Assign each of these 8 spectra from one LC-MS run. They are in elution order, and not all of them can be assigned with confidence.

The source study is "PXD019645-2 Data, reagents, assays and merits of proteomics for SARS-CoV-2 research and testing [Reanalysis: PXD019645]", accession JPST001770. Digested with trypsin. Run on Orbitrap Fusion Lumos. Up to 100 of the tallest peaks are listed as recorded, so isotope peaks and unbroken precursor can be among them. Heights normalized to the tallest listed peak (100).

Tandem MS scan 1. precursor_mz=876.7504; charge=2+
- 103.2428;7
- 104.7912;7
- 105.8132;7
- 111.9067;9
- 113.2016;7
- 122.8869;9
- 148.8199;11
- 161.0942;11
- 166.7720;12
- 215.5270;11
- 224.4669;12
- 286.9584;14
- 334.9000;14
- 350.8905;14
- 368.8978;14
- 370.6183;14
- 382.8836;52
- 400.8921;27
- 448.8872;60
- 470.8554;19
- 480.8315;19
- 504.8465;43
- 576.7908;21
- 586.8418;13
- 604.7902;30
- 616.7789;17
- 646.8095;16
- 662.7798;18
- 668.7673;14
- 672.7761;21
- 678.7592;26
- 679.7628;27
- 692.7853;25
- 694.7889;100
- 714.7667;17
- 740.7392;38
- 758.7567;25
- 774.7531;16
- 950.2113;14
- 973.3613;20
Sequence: no confident match

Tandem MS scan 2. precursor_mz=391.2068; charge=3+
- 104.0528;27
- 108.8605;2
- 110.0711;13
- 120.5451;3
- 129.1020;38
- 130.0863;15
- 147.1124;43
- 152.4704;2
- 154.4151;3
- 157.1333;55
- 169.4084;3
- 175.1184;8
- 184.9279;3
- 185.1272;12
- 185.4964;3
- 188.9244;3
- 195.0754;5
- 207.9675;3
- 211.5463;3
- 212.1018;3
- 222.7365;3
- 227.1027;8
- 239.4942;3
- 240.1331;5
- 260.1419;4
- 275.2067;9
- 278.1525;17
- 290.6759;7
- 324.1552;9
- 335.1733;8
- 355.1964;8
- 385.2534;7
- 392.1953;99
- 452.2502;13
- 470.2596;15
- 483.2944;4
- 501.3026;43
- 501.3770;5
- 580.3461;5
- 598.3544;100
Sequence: no confident match

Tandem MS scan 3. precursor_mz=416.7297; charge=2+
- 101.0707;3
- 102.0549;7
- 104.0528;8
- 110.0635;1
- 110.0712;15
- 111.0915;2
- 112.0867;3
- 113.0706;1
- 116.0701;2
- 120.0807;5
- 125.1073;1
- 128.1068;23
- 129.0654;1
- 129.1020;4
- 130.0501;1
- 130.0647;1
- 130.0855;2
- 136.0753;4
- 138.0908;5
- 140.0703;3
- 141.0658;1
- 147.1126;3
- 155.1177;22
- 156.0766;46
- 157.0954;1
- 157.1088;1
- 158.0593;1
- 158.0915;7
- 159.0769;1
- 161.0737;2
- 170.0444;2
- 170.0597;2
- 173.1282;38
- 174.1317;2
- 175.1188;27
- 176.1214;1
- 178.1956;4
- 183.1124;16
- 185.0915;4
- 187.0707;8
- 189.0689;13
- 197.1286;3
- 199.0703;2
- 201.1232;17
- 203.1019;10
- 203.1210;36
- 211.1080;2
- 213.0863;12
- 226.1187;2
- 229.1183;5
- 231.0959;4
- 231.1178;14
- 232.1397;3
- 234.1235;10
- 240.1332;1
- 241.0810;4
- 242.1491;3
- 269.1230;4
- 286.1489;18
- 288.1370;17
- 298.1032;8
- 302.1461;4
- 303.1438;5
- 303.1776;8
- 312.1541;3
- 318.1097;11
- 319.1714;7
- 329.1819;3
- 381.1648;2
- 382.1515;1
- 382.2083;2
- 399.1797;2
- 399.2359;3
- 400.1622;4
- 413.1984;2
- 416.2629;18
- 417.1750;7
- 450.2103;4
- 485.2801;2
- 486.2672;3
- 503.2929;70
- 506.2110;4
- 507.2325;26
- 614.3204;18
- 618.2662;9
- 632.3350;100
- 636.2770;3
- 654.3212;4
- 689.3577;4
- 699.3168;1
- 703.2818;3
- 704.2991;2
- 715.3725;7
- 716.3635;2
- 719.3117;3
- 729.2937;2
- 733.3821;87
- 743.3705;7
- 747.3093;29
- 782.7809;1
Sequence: VTESLQR 85%; else other 15%
PTMs: none
Formula: C34H61N11O13
Calculated monoisotopic mass: 831.4450 Da
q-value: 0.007
Ions assigned: 632.3350 y5 | 733.3821 y6 | 503.2929 y4 | 173.1282 a2 | 175.1188 y1 | 614.3204 y5-H2O | 286.1489 y2-NH3 | 201.1232 b2 | 183.1124 b2-H2O | 213.0863 int. TE-H2O | 203.1019 int. TE-CO | 303.1776 y2 | 715.3725 y6-H2O | 102.0549 E immonium | 158.0915 y1-NH3 | 231.0959 int. TE | 329.1819 int. SLQ | 312.1541 b3-H2O | 101.0707 Q immonium | 399.2359 y3-NH3 | 112.0867 R-NH3 immonium | 242.1491 int. LQ | 486.2672 y4-NH3 | 716.3635 y6-NH3 | 485.2801 y4-H2O | 174.1317 a2 iso1 | 157.1088 y1-H2O | 176.1214 y1 iso1

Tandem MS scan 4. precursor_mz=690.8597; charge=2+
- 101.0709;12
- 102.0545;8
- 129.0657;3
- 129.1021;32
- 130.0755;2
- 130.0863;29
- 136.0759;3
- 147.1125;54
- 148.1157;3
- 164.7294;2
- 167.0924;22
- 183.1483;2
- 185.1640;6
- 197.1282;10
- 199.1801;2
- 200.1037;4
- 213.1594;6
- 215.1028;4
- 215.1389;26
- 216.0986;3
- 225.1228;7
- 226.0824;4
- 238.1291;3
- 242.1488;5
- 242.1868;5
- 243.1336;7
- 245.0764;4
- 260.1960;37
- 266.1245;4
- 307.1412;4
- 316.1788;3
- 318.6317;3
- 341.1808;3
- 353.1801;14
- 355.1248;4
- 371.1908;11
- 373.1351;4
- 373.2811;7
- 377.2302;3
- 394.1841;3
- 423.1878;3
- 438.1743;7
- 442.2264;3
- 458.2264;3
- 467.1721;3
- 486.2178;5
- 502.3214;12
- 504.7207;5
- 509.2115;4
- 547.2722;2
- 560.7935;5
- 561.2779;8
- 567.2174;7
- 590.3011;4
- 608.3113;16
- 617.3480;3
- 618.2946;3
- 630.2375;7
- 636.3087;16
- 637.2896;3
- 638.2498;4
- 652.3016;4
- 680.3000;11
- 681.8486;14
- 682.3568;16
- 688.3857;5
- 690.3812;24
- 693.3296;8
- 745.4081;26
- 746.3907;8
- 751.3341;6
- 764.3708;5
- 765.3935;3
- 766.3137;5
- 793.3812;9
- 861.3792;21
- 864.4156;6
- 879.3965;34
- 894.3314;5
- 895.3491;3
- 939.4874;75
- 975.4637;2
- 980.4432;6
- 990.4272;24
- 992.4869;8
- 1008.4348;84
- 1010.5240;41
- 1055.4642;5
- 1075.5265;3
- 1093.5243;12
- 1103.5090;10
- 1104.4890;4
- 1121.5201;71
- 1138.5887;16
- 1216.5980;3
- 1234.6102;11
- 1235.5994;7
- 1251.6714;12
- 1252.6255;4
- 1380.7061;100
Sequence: none found

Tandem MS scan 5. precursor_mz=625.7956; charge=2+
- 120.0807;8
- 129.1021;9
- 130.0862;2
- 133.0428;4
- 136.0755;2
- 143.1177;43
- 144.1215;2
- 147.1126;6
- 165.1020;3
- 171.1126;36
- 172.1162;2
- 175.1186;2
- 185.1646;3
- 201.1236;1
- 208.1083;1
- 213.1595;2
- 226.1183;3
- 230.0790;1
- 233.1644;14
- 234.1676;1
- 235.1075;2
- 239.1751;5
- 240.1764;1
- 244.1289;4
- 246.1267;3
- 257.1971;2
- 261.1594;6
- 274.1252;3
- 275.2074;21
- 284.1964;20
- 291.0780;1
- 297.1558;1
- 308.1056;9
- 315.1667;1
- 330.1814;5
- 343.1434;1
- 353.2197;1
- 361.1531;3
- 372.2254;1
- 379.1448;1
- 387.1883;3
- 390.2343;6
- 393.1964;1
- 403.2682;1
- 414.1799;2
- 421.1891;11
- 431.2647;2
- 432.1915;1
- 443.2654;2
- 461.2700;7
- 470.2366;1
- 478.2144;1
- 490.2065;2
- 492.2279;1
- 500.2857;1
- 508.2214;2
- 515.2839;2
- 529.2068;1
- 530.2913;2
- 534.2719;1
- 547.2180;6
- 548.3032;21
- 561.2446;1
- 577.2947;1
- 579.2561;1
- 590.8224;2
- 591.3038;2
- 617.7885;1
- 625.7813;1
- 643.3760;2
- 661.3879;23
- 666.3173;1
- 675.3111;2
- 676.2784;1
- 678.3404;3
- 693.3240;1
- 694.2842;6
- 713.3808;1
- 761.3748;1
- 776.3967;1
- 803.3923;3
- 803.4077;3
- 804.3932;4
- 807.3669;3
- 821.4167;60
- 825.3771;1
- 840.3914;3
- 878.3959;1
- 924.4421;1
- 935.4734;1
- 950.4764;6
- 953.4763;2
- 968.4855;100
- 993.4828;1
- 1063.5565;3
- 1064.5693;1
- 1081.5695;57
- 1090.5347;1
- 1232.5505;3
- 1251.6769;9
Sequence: unknown

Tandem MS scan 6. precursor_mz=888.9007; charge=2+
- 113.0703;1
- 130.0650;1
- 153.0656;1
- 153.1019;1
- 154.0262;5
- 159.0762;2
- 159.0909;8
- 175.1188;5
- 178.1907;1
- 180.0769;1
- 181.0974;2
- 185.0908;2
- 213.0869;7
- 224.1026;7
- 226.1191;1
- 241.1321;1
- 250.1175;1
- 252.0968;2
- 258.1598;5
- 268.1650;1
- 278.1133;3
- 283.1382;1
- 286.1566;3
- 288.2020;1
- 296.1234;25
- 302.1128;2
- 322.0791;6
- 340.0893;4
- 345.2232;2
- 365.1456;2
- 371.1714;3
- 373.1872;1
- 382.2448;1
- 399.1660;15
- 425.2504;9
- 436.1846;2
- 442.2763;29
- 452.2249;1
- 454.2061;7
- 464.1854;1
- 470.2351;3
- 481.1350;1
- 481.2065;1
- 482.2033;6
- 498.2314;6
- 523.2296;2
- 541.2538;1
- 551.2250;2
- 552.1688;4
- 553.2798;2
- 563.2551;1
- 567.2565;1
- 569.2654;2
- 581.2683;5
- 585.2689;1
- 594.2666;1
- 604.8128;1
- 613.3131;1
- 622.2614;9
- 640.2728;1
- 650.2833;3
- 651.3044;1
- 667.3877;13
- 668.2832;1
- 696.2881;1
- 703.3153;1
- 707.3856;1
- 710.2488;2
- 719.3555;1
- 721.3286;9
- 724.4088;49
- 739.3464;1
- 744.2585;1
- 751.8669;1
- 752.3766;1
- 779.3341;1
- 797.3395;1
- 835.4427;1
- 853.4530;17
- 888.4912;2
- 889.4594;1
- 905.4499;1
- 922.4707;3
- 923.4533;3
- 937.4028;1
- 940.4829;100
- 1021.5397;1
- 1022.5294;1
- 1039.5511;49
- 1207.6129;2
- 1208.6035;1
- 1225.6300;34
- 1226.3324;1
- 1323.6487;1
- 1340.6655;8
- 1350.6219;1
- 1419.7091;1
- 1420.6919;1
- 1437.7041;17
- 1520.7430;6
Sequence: unknown

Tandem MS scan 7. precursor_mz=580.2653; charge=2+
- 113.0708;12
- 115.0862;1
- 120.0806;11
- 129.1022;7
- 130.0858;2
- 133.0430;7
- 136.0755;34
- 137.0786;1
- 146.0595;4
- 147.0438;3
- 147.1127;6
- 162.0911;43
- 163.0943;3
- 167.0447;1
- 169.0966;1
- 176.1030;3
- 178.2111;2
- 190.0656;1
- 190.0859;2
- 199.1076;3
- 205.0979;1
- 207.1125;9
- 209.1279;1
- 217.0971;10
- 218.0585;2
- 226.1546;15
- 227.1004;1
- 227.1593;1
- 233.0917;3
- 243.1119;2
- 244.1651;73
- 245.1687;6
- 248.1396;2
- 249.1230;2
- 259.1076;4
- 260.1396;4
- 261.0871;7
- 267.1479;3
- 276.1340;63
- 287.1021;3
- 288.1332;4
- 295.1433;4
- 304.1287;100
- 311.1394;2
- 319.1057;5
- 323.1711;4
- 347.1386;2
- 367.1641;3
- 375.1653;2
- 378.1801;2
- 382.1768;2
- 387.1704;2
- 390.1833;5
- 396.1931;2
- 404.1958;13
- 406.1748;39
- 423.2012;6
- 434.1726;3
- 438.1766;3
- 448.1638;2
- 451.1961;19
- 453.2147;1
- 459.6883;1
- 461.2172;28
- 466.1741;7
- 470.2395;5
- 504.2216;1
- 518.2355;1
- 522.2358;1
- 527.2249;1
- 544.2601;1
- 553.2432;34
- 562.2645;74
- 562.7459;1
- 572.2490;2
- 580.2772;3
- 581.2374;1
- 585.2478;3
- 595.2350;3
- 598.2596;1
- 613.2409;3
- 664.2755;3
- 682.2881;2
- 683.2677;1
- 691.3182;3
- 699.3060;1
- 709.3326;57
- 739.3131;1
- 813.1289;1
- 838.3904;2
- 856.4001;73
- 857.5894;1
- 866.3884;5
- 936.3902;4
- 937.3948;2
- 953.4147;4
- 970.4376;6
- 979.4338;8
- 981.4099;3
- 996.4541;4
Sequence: (ac)-QPVAC(cam)TGC(cam)PK 70%; else other 30%
Ions assigned: 562.2645 y5 | 244.1651 y2 | 461.2172 y4 | 226.1546 y2-H2O | 404.1958 y3 | 129.1022 y1-H2O | 133.0430 C(cam) immonium | 147.1127 y1 | 245.1687 y2 iso1 | 319.1057 int. C(cam)TG | 682.2881 b6-NH3 | 130.0858 y1-NH3 | 387.1704 y3-NH3 | 598.2596 b5 | 227.1593 y2-H2O iso1 | 699.3060 b6 | 739.3131 b7-NH3

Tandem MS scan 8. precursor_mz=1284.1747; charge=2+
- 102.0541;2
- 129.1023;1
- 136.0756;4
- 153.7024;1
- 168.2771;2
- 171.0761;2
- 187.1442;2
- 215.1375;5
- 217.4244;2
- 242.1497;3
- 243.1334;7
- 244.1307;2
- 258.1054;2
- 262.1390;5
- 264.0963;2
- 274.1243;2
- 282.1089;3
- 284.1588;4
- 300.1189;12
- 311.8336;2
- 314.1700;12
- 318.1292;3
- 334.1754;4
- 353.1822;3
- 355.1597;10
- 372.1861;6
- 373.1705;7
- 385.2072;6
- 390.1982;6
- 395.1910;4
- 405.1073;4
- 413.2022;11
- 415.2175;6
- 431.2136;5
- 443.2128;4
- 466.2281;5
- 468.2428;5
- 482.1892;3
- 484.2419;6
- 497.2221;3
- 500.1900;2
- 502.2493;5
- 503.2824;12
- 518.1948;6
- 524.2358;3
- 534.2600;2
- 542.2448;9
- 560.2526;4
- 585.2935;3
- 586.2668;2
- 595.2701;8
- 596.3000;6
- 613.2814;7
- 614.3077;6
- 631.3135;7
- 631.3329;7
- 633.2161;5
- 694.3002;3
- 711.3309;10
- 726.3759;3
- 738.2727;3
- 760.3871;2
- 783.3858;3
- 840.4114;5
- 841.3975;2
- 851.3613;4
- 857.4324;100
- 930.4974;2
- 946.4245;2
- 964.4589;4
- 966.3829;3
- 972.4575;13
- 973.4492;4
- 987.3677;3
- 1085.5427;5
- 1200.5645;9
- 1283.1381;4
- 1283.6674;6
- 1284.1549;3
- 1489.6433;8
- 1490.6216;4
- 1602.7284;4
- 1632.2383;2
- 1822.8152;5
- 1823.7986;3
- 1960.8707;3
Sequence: unidentified